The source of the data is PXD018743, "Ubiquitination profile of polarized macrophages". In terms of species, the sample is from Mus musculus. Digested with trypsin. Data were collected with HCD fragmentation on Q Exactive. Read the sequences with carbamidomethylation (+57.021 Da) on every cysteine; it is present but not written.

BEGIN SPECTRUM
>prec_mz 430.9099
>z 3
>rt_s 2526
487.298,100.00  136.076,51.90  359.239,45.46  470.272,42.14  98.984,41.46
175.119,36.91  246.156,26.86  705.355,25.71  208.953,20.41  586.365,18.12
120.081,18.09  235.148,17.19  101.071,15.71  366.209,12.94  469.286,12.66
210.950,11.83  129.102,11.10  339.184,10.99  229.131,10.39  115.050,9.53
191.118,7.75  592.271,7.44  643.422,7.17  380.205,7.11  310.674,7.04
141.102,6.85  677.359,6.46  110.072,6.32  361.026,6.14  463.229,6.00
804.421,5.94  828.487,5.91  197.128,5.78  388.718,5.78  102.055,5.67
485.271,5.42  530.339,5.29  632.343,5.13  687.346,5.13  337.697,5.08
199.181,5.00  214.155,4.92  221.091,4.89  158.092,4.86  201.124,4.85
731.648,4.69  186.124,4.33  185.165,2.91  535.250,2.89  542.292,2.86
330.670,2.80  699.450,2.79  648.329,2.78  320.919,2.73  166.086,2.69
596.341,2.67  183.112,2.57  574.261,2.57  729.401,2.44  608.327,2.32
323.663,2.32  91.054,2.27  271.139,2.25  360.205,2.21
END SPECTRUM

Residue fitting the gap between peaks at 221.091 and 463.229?
The gap comes to 242.138. The residue that fits is lysine (K) with a diglycine remnant of ubiquitin, residue mass 242.138.

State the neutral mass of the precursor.
Applying (m/z − 1.00728) × 3 yields 1289.708 Da.

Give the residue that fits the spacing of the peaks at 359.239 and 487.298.
Subtraction gives 128.059, which matches the residue mass of glutamine (Q) (128.059).

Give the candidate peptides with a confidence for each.
YGK(gg)ELVQIAR
Posterior probability: 99%
Other contenders: none

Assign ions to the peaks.
101.071 [immonium Q]; 102.055 [immonium E]; 136.076 [immonium Y]; 158.092 [y1-NH3+]; 175.119 [y1+]; 221.091 [b2+]; 229.131 [y2-NH3+]; 246.156 [y2+]; 359.239 [y3+]; 463.229 [b3+]; 469.286 [y4-H2O+]; 470.272 [y4-NH3+]; 485.271 [internal-K(gg)EL]; 487.298 [y4+]; 542.292 [internal-GK(gg)EL]; 574.261 [b4-H2O+]; 586.365 [y5+]; 592.271 [b4+]; 677.359 [a5+]; 687.346 [b5-H2O+]; 699.450 [y6+]; 705.355 [b5+]; 804.421 [b6+]; 828.487 [y7+]

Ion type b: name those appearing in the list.
b2, b3, b4, b5 and b6.